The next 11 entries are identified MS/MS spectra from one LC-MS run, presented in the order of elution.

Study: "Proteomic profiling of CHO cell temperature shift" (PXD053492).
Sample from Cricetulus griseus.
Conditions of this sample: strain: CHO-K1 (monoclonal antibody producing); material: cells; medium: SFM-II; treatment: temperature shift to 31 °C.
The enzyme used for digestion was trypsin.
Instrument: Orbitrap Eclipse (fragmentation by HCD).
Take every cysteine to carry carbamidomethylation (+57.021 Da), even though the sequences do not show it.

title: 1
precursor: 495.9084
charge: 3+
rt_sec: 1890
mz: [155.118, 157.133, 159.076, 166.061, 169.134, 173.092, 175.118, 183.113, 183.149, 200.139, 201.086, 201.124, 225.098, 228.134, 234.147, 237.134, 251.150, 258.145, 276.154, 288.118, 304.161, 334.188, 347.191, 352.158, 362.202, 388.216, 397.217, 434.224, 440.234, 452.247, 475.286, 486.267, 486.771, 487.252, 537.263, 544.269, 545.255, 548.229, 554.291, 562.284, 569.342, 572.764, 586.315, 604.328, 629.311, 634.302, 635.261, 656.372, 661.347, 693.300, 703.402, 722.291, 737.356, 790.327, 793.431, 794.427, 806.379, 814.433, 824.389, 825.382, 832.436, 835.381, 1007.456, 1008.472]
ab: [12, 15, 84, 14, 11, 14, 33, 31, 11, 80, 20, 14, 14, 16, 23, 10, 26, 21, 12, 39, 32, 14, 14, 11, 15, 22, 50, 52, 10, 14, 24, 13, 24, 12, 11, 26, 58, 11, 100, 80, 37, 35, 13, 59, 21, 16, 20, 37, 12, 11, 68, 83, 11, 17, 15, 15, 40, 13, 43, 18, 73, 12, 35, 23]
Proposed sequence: KPDNVPISSEDER
Confidence: 98%
Mods: none
Theoretical neutral mass: 1484.7107 Da
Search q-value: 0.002
Residues whose order the peaks leave open: K1-V5, E10-D11
What each peak is:
| m/z | ion |
|---|---|
| 175.118 | y1 |
| 304.161 | y2 |
| 537.263 | b5-NH3 |
| 548.229 | y4 |
| 554.291 | b5 |
| 635.261 | y5 |
| 722.291 | y6 |
| 835.381 | y7 |
Likely co-fragmented peptide: NIIHGSDSVQSAEK/3 at m/z 495.58, with b2 228.134, y2 276.154, y3 347.191, y4 434.224, y5 562.284, y6 661.347, b7 737.356, b8 824.389, y10 1007.456

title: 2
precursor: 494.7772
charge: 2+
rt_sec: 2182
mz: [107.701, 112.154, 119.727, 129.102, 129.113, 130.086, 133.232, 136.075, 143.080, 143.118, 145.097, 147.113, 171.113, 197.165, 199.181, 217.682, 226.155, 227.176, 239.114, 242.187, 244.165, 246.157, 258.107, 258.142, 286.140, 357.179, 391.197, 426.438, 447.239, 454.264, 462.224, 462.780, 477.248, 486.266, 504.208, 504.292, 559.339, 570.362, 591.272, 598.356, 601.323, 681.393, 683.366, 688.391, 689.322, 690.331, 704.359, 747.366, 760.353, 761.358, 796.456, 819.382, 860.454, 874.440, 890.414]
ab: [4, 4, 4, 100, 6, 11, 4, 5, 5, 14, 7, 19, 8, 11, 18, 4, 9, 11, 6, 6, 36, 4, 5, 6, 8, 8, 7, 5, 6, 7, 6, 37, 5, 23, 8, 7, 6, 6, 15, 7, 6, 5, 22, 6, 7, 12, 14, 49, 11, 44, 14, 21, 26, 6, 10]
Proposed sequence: KINELM(+15.99)PK
Confidence: 99%
Mods: oxidation on M6
Theoretical neutral mass: 987.5423 Da
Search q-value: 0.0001
Residues whose order the peaks leave open: N3-E4
What each peak is:
| m/z | ion |
|---|---|
| 129.102 | y1-H2O |
| 130.086 | y1-NH3 |
| 147.113 | y1 |
| 226.155 | y2-H2O |
| 242.187 | b2 |
| 244.165 | y2 |
| 357.179 | internal-INE |
| 391.197 | y3 |
| 462.780 | precursor-CH4SO(2+) |
| 486.266 | precursor-NH3(2+) |
| 504.208 | internal-NELM(+15.99) |
| 504.292 | y4 |
| 570.362 | a5 |
| 598.356 | b5 |
| 681.393 | b6-CH4SO |
| 747.366 | y6 |
| 796.456 | y7-CH4SO |
| 860.454 | y7 |

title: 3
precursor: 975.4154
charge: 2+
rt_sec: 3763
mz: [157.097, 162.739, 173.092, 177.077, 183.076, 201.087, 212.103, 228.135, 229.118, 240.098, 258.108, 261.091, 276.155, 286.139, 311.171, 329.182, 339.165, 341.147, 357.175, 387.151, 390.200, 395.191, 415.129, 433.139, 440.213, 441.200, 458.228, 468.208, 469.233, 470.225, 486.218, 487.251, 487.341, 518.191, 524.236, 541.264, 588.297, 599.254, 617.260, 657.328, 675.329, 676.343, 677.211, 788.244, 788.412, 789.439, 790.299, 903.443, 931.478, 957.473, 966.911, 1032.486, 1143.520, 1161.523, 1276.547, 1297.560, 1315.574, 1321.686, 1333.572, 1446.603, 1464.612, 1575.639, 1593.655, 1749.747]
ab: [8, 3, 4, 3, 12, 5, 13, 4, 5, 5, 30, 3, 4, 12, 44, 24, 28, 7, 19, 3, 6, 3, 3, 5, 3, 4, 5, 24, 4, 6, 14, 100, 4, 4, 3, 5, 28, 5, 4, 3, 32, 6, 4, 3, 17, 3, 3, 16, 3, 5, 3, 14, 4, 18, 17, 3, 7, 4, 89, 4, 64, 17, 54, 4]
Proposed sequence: EAGVEMGDEEDLSTPNEK
Confidence: 99%
Mods: none
Theoretical neutral mass: 1948.8208 Da
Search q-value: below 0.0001
Residues whose order the peaks leave open: E1-A2, E17-K18
What each peak is:
| m/z | ion |
|---|---|
| 157.097 | internal-GV |
| 173.092 | a2 |
| 183.076 | b2-H2O |
| 201.087 | b2 |
| 212.103 | internal-PN |
| 228.135 | internal-AGV |
| 229.118 | internal-VE |
| 240.098 | b3-H2O |
| 258.108 | b3 |
| 261.091 | internal-EM |
| 276.155 | y2 |
| 286.139 | internal-GVE |
| 329.182 | a4 |
| 339.165 | b4-H2O |
| 341.147 | internal-PNE |
| 357.175 | b4 |
| 390.200 | y3 |
| 433.139 | internal-EMGD |
| 468.208 | b5-H2O |
| 470.225 | y4-NH3 |
| 486.218 | b5 |
| 487.251 | y4 |
| 588.297 | y5 |
| 599.254 | b6-H2O |
| 617.260 | b6 |
| 675.329 | y6 |
| 788.412 | y7 |
| 903.443 | y8 |
| 966.911 | precursor-NH3(2+) |
| 1032.486 | y9 |
| 1143.520 | y10-H2O |
| 1161.523 | y10 |
| 1276.547 | y11 |
| 1315.574 | y12-H2O |
| 1333.572 | y12 |
| 1446.603 | y13-H2O |
| 1464.612 | y13 |
| 1575.639 | y14-H2O |
| 1593.655 | y14 |
| 1749.747 | y16 |

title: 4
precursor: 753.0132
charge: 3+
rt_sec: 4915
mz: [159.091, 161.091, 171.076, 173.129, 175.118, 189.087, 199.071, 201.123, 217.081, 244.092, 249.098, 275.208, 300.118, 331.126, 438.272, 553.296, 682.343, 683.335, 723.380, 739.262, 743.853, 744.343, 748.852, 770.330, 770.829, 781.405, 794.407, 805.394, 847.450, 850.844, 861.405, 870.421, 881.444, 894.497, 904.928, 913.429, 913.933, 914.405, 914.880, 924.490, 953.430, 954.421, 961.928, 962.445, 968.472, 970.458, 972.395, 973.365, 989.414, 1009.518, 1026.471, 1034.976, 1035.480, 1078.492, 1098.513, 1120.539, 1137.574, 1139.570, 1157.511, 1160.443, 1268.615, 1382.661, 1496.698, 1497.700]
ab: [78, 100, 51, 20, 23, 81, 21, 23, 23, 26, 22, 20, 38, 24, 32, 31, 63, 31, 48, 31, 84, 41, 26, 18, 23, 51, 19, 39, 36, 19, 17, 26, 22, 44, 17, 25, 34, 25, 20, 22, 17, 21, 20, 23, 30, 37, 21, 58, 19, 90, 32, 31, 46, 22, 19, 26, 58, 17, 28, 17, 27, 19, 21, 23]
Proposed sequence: TSQNSELNNMQDLVEDYKK as its M+1 isotope
Confidence: 90%
Mods: none
Theoretical neutral mass: 2255.0376 Da
Residues whose order the peaks leave open: T1-S2, S5-E6
What each peak is:
| m/z | ion |
|---|---|
| 161.091 | a2 |
| 171.076 | b2-H2O |
| 189.087 | b2 |
| 199.071 | internal-SE-H2O |
| 217.081 | internal-SE |
| 244.092 | internal-QD |
| 275.208 | y2 |
| 300.118 | b3-NH3 |
| 331.126 | internal-NSE |
| 438.272 | y3 |
| 553.296 | y4 |
| 682.343 | y5 |
| 748.852 | y12(2+) |
| 781.405 | y6 |
| 805.394 | y13(2+) |
| 861.405 | y14-NH3(2+) |
| 894.497 | y7 |
| 904.928 | y15-NH3(2+) |
| 913.429 | y15(2+) |
| 913.933 | y15(2+) 13C |
| 961.928 | y16-NH3(2+) |
| 970.458 | y16(2+) |
| 1009.518 | y8 |
| 1120.539 | y9-NH3 |
| 1137.574 | y9 |
| 1268.615 | y10 |
| 1382.661 | y11 |
| 1496.698 | y12 |
| 1497.700 | y12 13C |

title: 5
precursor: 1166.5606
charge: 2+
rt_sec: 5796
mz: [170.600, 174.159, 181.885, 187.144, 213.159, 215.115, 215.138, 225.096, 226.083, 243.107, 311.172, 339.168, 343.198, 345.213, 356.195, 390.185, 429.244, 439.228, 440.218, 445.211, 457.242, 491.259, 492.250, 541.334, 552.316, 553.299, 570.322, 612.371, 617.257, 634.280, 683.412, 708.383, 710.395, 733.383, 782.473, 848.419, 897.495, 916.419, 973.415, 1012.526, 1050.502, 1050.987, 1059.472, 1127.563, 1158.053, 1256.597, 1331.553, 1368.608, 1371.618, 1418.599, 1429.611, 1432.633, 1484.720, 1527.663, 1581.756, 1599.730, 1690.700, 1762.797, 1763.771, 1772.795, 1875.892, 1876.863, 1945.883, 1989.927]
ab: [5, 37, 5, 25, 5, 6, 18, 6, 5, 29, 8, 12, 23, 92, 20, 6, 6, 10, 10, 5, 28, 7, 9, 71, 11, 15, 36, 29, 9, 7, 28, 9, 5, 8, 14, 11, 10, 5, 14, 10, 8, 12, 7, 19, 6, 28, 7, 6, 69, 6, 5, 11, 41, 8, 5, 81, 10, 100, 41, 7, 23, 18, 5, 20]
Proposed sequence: TIQNLYDLDEDDDVAAPVPTK
Confidence: 99%
Mods: none
Theoretical neutral mass: 2331.1118 Da
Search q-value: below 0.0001
Residues whose order the peaks leave open: T1-I2, P17-V18, P19-K21
What each peak is:
| m/z | ion |
|---|---|
| 187.144 | a2 |
| 215.115 | internal-QN-CO |
| 215.138 | b2 |
| 243.107 | internal-QN |
| 343.198 | b3 |
| 345.213 | y3 |
| 356.195 | internal-IQN |
| 429.244 | a4 |
| 439.228 | b4-H2O |
| 440.218 | b4-NH3 |
| 457.242 | b4 |
| 541.334 | y5 |
| 552.316 | b5-H2O |
| 553.299 | b5-NH3 |
| 570.322 | b5 |
| 612.371 | y6 |
| 683.412 | y7 |
| 733.383 | b6 |
| 782.473 | y8 |
| 848.419 | b7 |
| 897.495 | y9 |
| 1012.526 | y10 |
| 1050.502 | y19-H2O(2+) |
| 1050.987 | y19-NH3(2+) |
| 1127.563 | y11 |
| 1158.053 | precursor-NH3(2+) |
| 1256.597 | y12 |
| 1371.618 | y13 |
| 1418.599 | b12-NH3 |
| 1484.720 | y14 |
| 1581.756 | y15-H2O |
| 1599.730 | y15 |
| 1762.797 | y16 |
| 1875.892 | y17 |
| 1989.927 | y18 |

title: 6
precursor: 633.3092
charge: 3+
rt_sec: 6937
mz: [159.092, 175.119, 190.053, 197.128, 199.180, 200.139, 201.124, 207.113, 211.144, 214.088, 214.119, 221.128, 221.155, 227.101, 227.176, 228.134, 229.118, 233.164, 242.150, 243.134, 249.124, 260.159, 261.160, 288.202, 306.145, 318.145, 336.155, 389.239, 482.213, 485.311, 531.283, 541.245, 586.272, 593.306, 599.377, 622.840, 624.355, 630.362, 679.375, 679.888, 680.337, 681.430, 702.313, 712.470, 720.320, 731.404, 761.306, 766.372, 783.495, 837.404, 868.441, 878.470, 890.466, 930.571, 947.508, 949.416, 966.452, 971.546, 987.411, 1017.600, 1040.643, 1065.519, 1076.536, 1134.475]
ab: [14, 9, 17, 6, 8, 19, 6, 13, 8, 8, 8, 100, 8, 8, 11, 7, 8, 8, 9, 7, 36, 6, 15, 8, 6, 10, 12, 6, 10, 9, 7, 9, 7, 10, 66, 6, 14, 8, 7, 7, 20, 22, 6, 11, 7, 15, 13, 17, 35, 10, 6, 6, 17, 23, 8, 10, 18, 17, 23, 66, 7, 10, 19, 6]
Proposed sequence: NITFDELVEAYQEQAK
Confidence: 90%
Mods: none
Theoretical neutral mass: 1896.9105 Da
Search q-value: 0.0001
Residues whose order the peaks leave open: N1-I2, T3-E6, Y11-K16
What each peak is:
| m/z | ion |
|---|---|
| 200.139 | a2 |
| 201.124 | y2-NH3 |
| 228.134 | b2 |
| 702.313 | b6-H2O |
| 720.320 | b6 |
| 766.372 | y6 |
| 837.404 | y7 |
| 949.416 | y8-NH3 |
| 966.452 | y8 |
| 1065.519 | y9 |
Likely co-fragmented peptide: TFSFAIPLIEK/2 at m/z 633.36, with b2 249.124, b3 336.155, y3 389.239, y5 599.377, y7 783.495, y9 1017.600

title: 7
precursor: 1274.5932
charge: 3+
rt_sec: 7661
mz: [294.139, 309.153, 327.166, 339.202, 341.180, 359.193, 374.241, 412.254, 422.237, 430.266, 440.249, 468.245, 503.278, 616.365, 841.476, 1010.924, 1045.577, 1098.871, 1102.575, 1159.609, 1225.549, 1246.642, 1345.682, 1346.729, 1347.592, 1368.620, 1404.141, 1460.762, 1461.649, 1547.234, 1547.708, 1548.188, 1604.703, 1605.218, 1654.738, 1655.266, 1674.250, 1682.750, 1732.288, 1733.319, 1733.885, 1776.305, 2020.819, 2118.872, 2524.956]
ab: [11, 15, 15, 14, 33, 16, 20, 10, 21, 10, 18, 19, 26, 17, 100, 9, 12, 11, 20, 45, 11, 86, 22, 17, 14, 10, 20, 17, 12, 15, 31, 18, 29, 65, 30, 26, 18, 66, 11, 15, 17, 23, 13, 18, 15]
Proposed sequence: GTISVGVDATDLFDRYDEDYEDVSGGGFPQIEINK
Confidence: 90%
Mods: none
Theoretical neutral mass: 3820.7592 Da
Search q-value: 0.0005
Residues whose order the peaks leave open: G1-S4, G6-V7, D8-E21, D22-V23, G27-F28, P29-Q30, I33-K35
What each peak is:
| m/z | ion |
|---|---|
| 339.202 | internal-PQI |
| 341.180 | b4-H2O |
| 359.193 | b4 |
| 374.241 | y3 |
| 440.249 | b5-H2O |
| 468.245 | internal-PQIE |
| 503.278 | y4 |
| 616.365 | y5 |
| 841.476 | y7 |
| 1045.577 | y9 |
| 1102.575 | y10 |
| 1159.609 | y11 |
| 1246.642 | y12 |
| 1460.762 | y14 |
| 1604.703 | y28(2+) |
| 1605.218 | y28(2+) 13C |
| 1674.250 | y30-NH3(2+) |
| 1682.750 | y30(2+) |
| 1732.288 | y31(2+) |

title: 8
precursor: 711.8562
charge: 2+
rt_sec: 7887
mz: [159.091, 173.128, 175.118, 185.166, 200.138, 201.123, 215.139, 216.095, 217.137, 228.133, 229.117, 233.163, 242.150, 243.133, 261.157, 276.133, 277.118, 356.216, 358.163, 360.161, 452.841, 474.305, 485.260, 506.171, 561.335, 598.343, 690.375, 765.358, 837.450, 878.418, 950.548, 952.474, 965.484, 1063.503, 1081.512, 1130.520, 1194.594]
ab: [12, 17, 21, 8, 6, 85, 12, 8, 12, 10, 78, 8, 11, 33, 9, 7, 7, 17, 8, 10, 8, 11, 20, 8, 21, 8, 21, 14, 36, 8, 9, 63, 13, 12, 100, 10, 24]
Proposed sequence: DLIEDFESSLVR
Confidence: 99%
Mods: none
Theoretical neutral mass: 1421.7038 Da
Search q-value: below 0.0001
Residues whose order the peaks leave open: D1-L2, S9-V11
What each peak is:
| m/z | ion |
|---|---|
| 175.118 | y1 |
| 201.123 | a2 |
| 215.139 | internal-IE-CO |
| 229.117 | b2 |
| 243.133 | internal-IE |
| 277.118 | internal-FE |
| 356.216 | internal-LIE |
| 474.305 | y4 |
| 561.335 | y5 |
| 690.375 | y6 |
| 837.450 | y7 |
| 952.474 | y8 |
| 1063.503 | y9-H2O |
| 1081.512 | y9 |
| 1194.594 | y10 |

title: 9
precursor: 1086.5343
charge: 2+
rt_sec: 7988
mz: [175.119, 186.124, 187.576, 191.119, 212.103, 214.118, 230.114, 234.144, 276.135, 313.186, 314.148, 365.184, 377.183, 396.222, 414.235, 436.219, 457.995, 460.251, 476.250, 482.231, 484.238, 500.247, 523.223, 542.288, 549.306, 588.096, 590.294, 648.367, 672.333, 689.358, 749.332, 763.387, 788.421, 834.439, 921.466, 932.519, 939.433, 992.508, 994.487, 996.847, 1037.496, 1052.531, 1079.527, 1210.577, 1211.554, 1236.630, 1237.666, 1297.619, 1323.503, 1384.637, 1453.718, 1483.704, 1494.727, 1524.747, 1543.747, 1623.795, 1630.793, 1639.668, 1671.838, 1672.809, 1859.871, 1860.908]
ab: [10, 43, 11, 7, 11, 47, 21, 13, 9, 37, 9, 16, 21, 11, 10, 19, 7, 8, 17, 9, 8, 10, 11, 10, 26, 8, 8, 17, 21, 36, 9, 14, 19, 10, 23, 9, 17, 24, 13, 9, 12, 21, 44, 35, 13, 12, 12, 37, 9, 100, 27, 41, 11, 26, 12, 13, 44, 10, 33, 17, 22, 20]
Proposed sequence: NVVTQFVSSMSASADVLAMSK
Confidence: 99%
Mods: none
Theoretical neutral mass: 2171.0602 Da
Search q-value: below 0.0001
Residues whose order the peaks leave open: N1-V2, S20-K21
What each peak is:
| m/z | ion |
|---|---|
| 186.124 | a2 |
| 212.103 | internal-TQ-H2O |
| 214.118 | b2 |
| 230.114 | internal-TQ |
| 234.144 | y2 |
| 276.135 | internal-QF |
| 313.186 | b3 |
| 365.184 | y3 |
| 377.183 | internal-TQF |
| 396.222 | b4-H2O |
| 414.235 | b4 |
| 436.219 | y4 |
| 476.250 | internal-VTQF |
| 542.288 | b5 |
| 549.306 | y5 |
| 648.367 | y6 |
| 672.333 | b6-NH3 |
| 689.358 | b6 |
| 763.387 | y7 |
| 788.421 | b7 |
| 834.439 | y8 |
| 921.466 | y9 |
| 992.508 | y10 |
| 1079.527 | y11 |
| 1210.577 | y12 |
| 1297.619 | y13 |
| 1384.637 | y14 |
| 1483.704 | y15 |
| 1623.795 | b16 |
| 1630.793 | y16 |
| 1859.871 | y18 |

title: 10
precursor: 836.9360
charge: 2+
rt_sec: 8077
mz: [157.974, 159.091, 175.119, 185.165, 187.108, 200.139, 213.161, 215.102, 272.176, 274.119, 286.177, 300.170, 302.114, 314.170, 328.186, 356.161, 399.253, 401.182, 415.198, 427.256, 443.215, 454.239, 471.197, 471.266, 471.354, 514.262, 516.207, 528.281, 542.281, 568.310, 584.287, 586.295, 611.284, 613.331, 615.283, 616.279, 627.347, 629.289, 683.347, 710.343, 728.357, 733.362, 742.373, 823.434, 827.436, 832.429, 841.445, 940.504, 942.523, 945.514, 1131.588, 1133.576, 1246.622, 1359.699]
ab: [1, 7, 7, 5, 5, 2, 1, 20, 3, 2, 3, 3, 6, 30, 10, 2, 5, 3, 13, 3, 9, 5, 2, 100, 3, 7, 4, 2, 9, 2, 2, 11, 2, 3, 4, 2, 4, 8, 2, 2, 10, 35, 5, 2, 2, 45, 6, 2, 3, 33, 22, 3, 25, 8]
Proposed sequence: VDVIDWLVFDPAQR
Confidence: 99%
Mods: none
Theoretical neutral mass: 1671.8621 Da
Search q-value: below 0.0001
Residues whose order the peaks leave open: V1-D2, P11-Q13
What each peak is:
| m/z | ion |
|---|---|
| 159.091 | immonium W |
| 175.119 | y1 |
| 185.165 | internal-VI-CO |
| 187.108 | a2 |
| 213.161 | internal-VI |
| 215.102 | b2 |
| 272.176 | internal-WL-CO |
| 274.119 | internal-DW-CO |
| 286.177 | a3 |
| 300.170 | internal-WL |
| 302.114 | internal-DW |
| 314.170 | b3 |
| 328.186 | internal-DVI |
| 415.198 | internal-IDW |
| 427.256 | b4 |
| 443.215 | internal-DVID |
| 454.239 | y4-NH3 |
| 471.266 | y4 |
| 514.262 | internal-VIDW |
| 528.281 | internal-IDWL |
| 542.281 | b5 |
| 586.295 | y5 |
| 710.343 | b6-H2O |
| 728.357 | b6 |
| 733.362 | y6 |
| 823.434 | b7-H2O |
| 832.429 | y7 |
| 841.445 | b7 |
| 940.504 | b8 |
| 945.514 | y8 |
| 1131.588 | y9 |
| 1246.622 | y10 |
| 1359.699 | y11 |

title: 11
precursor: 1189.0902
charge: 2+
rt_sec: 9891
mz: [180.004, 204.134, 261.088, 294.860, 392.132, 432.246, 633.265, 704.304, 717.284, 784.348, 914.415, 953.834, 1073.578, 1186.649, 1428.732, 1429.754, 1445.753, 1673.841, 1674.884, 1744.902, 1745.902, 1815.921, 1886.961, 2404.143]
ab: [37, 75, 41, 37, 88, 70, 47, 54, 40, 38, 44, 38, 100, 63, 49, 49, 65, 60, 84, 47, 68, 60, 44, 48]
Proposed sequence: MMEVAAADIQMLGGSVELVDIGK
Confidence: 90%
Mods: none
Theoretical neutral mass: 2376.1739 Da
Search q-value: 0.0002
Residues whose order the peaks leave open: M1-E3, D8-I9, Q10-M11, G13-V19, D20-I21, G22-K23
What each peak is:
| m/z | ion |
|---|---|
| 204.134 | y2 |
| 261.088 | internal-ME |
| 392.132 | b3 |
| 432.246 | y4 |
| 633.265 | b6 |
| 704.304 | b7 |
| 914.415 | b9-H2O |
| 1073.578 | y11 |
| 1186.649 | y12 |
| 1428.732 | y14-NH3 |
| 1445.753 | y14 |
| 1673.841 | y16 |
| 1744.902 | y17 |
| 1745.902 | y17 13C |
| 1815.921 | y18 |
| 1886.961 | y19 |